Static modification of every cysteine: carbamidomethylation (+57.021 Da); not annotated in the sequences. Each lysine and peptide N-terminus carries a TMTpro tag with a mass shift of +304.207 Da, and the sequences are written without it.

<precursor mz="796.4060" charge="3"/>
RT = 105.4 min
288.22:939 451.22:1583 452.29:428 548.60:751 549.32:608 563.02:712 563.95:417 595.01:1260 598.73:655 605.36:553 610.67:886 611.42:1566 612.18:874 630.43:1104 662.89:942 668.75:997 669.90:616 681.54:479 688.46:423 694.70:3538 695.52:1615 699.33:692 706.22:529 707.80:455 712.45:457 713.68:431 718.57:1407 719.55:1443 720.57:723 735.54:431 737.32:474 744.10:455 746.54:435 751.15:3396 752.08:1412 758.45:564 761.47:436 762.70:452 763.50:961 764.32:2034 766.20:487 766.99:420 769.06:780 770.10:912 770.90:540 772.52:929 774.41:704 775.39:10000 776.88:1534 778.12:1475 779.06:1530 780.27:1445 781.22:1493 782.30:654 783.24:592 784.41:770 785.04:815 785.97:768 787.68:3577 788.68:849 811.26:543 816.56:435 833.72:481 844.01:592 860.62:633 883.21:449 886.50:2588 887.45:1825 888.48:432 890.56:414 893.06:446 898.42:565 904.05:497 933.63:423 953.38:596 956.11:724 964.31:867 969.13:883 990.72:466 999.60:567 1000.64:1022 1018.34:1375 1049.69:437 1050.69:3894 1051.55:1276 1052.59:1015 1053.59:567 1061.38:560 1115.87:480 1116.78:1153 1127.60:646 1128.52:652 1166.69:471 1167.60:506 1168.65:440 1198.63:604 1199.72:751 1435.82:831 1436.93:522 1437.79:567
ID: M[Oxidation]EGGGAEVHAQ[Deamidated]LPSLEGDLR - 0.90
Mods: oxidation on M1 and deamidation on Q11
Molecular formula: C94[13C]7H164N26[15N]2O36S
Calculated mass: 2386.1759 Da
Precursor error: +8.5 ppm
Share of listed intensity explained: 25%
Cleavages seen: 9 of 19
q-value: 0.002
Observed mass: 2386.196 Da
Order not fixed by the main ion series: M1-E2, G3-E7, P13-E16, G17-D18, L19-R20
Fragment annotation:
| m/z | ion |
|---|---|
| 288.22 | y2 +LR |
| 886.50 | y8 |
| 999.60 | y9 +L |
| 1128.52 | y10 +Q[Deamidated] |
| 1199.72 | y11 +A |
| 668.75 | y12^2+ +H |
| 1435.82 | y13 +V |
| 718.57 | y13^2+ |
| 904.05 | y18^2+ |
| 595.01 | b9^2+ |
| 630.43 | b10^2+ +A |
| 694.70 | b11^2+ +Q[Deamidated] |
| 751.15 | b12^2+ +L |
| 964.31 | b16^2+ |
| 1050.69 | b18^2+ +GD |
| 887.45 | y8 iso1 |
| 1436.93 | y13 iso1 |

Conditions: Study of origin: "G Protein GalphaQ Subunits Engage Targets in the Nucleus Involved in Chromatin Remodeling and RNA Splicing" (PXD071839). The biological source of the sample is Homo sapiens. Sample details: strain: HEK293A; material: cells; extract: streptavidin pulldown of biotinylated proteins; multiplexed conditions: Galphaq(Q209L)-TurboID, Galphaq(wild type)-TurboID, TurboID-CaaX control. Proteins were cut into peptides with trypsin. Instrument: Orbitrap Fusion (fragmentation by CID). Expect fragment mass errors of up to 0.5 m/z.